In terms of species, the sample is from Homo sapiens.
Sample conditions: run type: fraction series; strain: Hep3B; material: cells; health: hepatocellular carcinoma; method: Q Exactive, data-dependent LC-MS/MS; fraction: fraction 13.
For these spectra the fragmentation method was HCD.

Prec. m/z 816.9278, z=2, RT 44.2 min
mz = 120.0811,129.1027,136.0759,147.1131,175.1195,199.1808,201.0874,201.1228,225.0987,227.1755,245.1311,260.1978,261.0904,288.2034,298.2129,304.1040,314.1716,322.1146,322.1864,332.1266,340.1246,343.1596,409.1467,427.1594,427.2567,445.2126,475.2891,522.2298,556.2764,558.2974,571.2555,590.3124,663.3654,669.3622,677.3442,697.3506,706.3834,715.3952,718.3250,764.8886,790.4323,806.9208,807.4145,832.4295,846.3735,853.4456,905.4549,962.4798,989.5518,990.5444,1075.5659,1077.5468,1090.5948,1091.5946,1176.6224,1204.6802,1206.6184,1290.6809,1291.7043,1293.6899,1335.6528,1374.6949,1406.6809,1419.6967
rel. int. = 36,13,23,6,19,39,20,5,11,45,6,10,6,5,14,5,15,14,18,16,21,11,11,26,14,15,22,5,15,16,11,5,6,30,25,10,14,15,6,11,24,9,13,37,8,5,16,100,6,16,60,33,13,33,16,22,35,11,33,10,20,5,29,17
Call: LLAEMLGDLSDSQLK
Assignment confidence: 99%
Monoisotopic mass: 1631.8440 Da; Error: -1.8 ppm; Backbone bonds with an ion: 12 of 14; From protein: Eukaryotic translation initiation factor 3 subunit K (EIF3K, Q9UBQ5); Residues: 157-171; Neutral mass: 1631.841 Da; Order not shown by the fragments: S12-Q13
Explained peaks:
y1: 147.1131
y2: 260.1978
y4: 475.2891
y5: 590.3124
y6: 677.3442
y7: 790.4323
y8: 905.4549
y9: 962.4798
y10: 1075.5659
y12: 1335.6528
y13: 1406.6809
b2: 227.1755
b3: 298.2129
b4: 427.2567
b5: 558.2974
y1-H2O: 129.1027
a2: 199.1808
int AE: 201.0874
int LS: 201.1228
int ML: 245.1311
int EM: 261.0904
int LAE: 314.1716
int AEM: 332.1266
int LAEM: 445.2126